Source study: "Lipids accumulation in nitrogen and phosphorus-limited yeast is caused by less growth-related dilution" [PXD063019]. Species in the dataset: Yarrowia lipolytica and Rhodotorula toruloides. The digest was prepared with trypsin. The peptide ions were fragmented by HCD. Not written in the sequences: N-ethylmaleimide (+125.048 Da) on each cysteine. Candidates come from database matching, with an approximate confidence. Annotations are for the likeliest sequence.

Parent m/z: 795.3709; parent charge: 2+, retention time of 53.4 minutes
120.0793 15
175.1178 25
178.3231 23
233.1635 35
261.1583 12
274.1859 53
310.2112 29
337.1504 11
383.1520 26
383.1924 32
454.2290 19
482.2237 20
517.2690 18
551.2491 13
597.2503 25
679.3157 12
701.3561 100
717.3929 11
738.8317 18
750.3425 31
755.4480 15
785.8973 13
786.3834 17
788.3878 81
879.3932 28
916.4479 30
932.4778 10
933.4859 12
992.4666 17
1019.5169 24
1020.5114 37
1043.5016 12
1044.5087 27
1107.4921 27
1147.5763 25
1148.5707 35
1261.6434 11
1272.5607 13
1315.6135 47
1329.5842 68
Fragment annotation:
701.36 y7
788.39 y8
1329.58 y12
274.19 y2
233.16 a2
916.45 y9
1044.51 y10
175.12 y1
738.83 y13^2+
120.08 immonium F
1272.56 y11
261.16 b2
First choice: LFGCQQSPGSEGVR
Estimated confidence: very high
Lower-ranked matches: none in contention
Molecular formula: C67H104N20O23S; Monoisotopic mass: 1588.7304 Da; Mass error: -2.0 ppm; Bond coverage: 9 of 13; Taxon: Rhodotorula toruloides; Observed mass: 1588.727 Da; Order taken from the database: P8-G12